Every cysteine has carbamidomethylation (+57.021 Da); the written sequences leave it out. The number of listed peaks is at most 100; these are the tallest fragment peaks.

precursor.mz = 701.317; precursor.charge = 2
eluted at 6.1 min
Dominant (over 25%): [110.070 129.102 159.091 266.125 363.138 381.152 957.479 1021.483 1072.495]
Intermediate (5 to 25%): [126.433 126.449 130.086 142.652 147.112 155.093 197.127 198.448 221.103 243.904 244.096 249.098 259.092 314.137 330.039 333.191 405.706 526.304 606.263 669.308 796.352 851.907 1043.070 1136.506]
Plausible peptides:
1. HQDPQSTQM[Oxidation]WK, 99%
Modified residues: oxidation on M9 | Bonds covered: 5 of 10 | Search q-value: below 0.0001 | From protein: Acetoacetyl-CoA synthetase (SMACR_01882, A0A8S8ZT66) | Species: Sordaria macrospora | Observed mass: 1400.619 Da
Interpreted peaks:
129.102  y(1)-H2O
110.070  Imm-H
1021.483  y(8)
957.479  y(8)-CH4SO
381.152  b(3)
266.125  b(2)
363.138  b(3)-H2O
159.091  Imm-W
249.098  b(2)-NH3
1136.506  y(9)
333.191  y(2)
130.086  y(1)-NH3
606.263  b(5)
147.112  y(1)

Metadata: Biological source: Sordaria macrospora. Sample details: strain: R19027 (wild type); genotype: wild type; genome: PRJNA391581; material: mycelium; time: 7 days; medium: BMM liquid medium; method: trypsin digestion, pH 8. Digestion was done with trypsin.